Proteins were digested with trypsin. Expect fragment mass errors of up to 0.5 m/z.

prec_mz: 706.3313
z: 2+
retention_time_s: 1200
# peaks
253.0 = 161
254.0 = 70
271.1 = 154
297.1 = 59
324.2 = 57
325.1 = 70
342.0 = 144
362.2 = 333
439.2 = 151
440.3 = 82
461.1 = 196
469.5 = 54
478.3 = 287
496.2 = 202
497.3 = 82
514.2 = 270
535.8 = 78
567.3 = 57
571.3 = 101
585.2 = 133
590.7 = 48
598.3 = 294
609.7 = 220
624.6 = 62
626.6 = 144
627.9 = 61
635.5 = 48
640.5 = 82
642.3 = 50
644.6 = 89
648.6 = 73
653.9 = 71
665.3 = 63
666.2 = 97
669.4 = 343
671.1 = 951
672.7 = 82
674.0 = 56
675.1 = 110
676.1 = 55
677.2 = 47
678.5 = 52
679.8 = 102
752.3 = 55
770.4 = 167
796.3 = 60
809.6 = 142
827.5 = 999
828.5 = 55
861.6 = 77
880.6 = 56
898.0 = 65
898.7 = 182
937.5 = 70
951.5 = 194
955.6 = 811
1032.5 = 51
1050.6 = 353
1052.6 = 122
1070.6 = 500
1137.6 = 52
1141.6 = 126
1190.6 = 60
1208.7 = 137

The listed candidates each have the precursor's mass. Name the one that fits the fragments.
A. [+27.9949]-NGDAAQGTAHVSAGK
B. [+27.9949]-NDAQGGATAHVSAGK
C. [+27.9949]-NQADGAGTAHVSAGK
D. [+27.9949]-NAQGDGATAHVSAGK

C = [+27.9949]-NQADGAGTAHVSAGK. In terms of matched b and y ions, the counts are 16 for A, 16 for B, 23 for C and 17 for D.

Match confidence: 0.85
Interpreted peaks: b2-H2O 253.0, b2 271.1, b3-H2O 324.2, b3-NH3 325.1, b3 342.0, y4 362.2, b4-H2O 439.2, y11++ 478.3, b5-H2O 496.2, b5 514.2, y12++ 535.8, b6-H2O 567.3, y13++ 571.3, b6 585.2, y6 598.3, y14++ 635.5, b7 642.3, y7 669.4, y8-H2O 752.3, y8 770.4, b9-H2O 796.3, y9 827.5, y9 M+1 828.5, y10-H2O 880.6, y11-H2O 937.5, b10 951.5, y11 955.6, b11-H2O 1032.5, b11 1050.6, y12-H2O 1052.6, y12 1070.6, b12 1137.6, y13 1141.6, b13-H2O 1190.6